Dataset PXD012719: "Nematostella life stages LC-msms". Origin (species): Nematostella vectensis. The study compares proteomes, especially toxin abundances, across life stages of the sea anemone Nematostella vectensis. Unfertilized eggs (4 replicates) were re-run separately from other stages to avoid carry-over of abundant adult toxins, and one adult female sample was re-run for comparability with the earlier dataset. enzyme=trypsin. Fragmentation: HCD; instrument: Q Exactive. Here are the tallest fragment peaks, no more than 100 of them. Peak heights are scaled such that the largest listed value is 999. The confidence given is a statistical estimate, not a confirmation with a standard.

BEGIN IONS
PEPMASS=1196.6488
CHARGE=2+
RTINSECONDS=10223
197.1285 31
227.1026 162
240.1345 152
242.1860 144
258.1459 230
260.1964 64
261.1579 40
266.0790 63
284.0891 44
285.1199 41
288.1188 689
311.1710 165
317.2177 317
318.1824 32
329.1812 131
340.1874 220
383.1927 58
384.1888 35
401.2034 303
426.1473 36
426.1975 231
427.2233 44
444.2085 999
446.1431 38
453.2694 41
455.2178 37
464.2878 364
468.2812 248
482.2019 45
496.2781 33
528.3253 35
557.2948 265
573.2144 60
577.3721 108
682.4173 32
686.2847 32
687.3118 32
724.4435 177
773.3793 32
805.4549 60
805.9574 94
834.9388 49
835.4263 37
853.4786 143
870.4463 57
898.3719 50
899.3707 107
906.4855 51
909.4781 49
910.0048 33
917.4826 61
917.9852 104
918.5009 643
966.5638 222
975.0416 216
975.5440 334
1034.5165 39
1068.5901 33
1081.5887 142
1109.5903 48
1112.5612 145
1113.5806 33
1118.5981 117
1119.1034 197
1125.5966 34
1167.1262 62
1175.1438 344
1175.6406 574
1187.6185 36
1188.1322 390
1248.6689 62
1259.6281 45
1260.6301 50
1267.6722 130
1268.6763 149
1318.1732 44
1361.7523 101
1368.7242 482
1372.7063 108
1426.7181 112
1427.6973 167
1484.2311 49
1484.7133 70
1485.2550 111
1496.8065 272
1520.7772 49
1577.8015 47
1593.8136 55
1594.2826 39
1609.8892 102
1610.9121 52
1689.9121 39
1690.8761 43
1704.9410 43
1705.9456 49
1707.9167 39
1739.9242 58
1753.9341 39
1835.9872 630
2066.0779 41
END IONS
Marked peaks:
y2 +IK: 260.1964
y3 +G: 317.2177
y4 +F: 464.2878
y5 +L: 577.3721
y6 +F: 724.4435
y7 +E: 853.4786
y8 +L: 966.5638
y9 +D: 1081.5887
y10 +W: 1267.6722
y11 +T: 1368.7242
y12 +K: 1496.8065
y13 +L: 1609.8892
y13++: 805.4549
y15 +PE: 1835.9872
y15++: 918.5009
y16++ +L: 975.0416
y19++ +TAD: 1118.5981
b2 +[+43.0058]-LT: 258.1459
b3 +A: 329.1812
b4 +D: 444.2085
b5 +L: 557.2948
b10: 1125.5966
b12 +WD: 1426.7181
b14++ +LE: 834.9388
y2-H2O: 242.1860
y15-H2O++: 909.4781
y19-H2O++: 1109.5903
b2-H2O: 240.1345
b3-H2O: 311.1710
b4-H2O: 426.1975
parent-H2O++: 1187.6185
parent-NH3++: 1188.1322
internal PE: 227.1026
internal FL: 261.1579
internal TAD: 288.1188
internal LFG: 318.1824
internal LPE: 340.1874
internal TADL: 401.2034
internal LPEL: 453.2694
internal PELK: 468.2812
y13++ isotope: 805.9574
y16++ isotope: 975.5440
y19++ isotope: 1119.1034
y10 isotope: 1268.6763
Peptide call: [+43.0058]-LTADLPELKTWDLEFLFGIK
Confidence in the match: 0.90
Molecular formula: C114H174N24O32
Theoretical neutral mass: 2391.2726 Da
Share of listed intensity explained: 72%
Cleavages seen: 17 of 19
Protein: Vitellogenin (NEMVEDRAFT_v1g205229, A7S177)
Organism: Nematostella vectensis
Measured neutral mass: 2391.283 Da